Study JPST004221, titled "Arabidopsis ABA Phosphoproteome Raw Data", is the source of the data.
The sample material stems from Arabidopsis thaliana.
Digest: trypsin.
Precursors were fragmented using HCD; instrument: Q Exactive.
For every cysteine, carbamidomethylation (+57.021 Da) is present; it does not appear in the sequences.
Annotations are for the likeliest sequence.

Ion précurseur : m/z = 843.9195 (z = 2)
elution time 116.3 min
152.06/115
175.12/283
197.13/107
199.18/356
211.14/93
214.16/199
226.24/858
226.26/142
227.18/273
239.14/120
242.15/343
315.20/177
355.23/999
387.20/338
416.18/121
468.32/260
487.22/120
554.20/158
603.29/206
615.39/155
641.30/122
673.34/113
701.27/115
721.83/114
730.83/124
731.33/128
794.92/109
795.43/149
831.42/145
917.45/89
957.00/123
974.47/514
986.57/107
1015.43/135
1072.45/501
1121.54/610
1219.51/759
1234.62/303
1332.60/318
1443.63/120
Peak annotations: 175.12 is y(1)+; 199.18 is a(2)+; 214.16 is LQ-CO internal; 227.18 is b(2)+; 242.15 is LQ internal; 355.23 is b(3)+; 387.20 is y(3)+; 468.32 is b(4)+; 554.20 is y(4)+; 603.29 is y(5)-H3PO4+; 615.39 is b(5)+; 701.27 is y(5)+; 721.83 is y(12)-H2O++; 730.83 is y(12)++; 731.33 is y(12)++ 13C; 794.92 is prec-H3PO4++; 795.43 is prec-H3PO4++ 13C; 917.45 is y(8)-H3PO4+; 974.47 is y(9)-H3PO4+; 986.57 is b(9)+; 1015.43 is y(8)+; 1072.45 is y(9)+; 1121.54 is y(10)-H3PO4+; 1219.51 is y(10)+; 1234.62 is y(11)-H3PO4+; 1332.60 is y(11)+; 1443.63 is y(12)-NH3+
Peptide candidates:
1. LLQIFGSNIFS(ph)PDR, 99%
Formula: C74H116N19O24P; Error: +3.9 ppm; Bonds covered: 9 of 13; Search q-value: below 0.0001; Protein match: Probable disease resistance protein At1g62630 (At1g62630, Q9SI85); Residues: 694-707; Species: Arabidopsis thaliana; Stretches of unproven order: S7-I9, P12-D13